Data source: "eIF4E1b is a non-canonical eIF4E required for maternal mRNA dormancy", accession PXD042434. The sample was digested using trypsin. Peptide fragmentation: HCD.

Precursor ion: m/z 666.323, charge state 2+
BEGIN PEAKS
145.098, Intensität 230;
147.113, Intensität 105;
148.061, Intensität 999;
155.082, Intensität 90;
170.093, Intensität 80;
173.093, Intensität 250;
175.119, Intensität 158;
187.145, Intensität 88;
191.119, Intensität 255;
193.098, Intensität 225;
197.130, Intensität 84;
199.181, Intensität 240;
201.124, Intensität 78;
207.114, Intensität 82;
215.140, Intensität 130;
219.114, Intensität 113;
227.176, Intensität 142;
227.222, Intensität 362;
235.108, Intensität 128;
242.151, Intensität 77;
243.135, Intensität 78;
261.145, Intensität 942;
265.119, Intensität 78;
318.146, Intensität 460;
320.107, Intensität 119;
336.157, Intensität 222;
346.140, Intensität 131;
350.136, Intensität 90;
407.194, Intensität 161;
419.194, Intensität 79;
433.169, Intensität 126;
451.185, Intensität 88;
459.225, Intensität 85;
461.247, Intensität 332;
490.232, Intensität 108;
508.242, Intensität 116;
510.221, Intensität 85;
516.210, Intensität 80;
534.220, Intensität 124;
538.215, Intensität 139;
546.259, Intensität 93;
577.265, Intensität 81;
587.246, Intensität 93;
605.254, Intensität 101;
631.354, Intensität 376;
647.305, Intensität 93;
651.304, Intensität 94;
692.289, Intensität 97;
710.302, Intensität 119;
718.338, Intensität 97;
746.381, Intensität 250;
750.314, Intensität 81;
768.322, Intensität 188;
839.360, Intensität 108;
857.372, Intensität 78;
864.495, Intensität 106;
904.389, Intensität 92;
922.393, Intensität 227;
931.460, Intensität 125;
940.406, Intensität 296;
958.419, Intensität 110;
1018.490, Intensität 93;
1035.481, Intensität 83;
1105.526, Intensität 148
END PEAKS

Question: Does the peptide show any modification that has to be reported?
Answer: No.

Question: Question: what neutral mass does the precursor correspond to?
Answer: 1330.631 Da, obtained as 2 × (m/z − 1.00728).

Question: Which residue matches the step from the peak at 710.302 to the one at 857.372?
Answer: A gap of 147.070 fits phenylalanine (F), residue mass 147.068.

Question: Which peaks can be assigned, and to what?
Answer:
148.061: y(1)
261.145: y(2)
173.093: b(2)
336.157: b(3)
407.194: b(4)
508.242: b(5)
710.302: b(7)
857.372: b(8)
958.419: b(9)
243.135: y(2)-H2O
155.082: b(2)-H2O
318.146: b(3)-H2O
490.232: b(5)-H2O
577.265: b(6)-H2O
692.289: b(7)-H2O
839.360: b(8)-H2O
940.406: b(9)-H2O
145.098: a(2)
187.145: internal-TL-CO
197.130: internal-TL-H2O
199.181: internal-LL-CO
207.114: internal-YA-CO
215.140: internal-TL
227.176: internal-LL
235.108: internal-YA
265.119: internal-TY
350.136: internal-SDF
451.185: internal-TSDF

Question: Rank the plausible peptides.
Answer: ATYATSDFTLLE - 99%

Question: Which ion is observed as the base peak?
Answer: m/z 148.061 is labelled y(1), which refers to the last residue (E), charge 1+.

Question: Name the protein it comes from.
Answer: Protease 1 (P15636, Achromobacter lyticus), residues 312 to 323.

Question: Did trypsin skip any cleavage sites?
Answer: Missed cleavages: none.

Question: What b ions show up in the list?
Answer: b2, b3, b4, b5, b7, b8 and b9.